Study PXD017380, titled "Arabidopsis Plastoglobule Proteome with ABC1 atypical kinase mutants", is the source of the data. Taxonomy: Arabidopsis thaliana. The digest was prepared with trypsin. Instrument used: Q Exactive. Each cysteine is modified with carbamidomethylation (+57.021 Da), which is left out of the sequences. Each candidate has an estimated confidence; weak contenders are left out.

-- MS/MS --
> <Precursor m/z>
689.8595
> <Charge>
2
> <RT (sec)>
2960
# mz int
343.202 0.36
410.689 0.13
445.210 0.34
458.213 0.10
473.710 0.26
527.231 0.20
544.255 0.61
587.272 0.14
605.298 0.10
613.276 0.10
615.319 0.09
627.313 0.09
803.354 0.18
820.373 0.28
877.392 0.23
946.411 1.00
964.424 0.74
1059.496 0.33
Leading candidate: NAMQVFEGSLALV
ID confidence: 0.90
Modifications: none; Formula: C61H99N15O19S; Bond coverage: 4 of 12; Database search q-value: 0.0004; Precursor neutral mass: 1377.704 Da
Ion assignments: b5 at 544.255 | b7 at 820.373 | b8 at 877.392 | b9 at 964.424 | b5-NH3 at 527.231 | b7-NH3 at 803.354 | b9-H2O at 946.411 | b10-H2O at 1059.496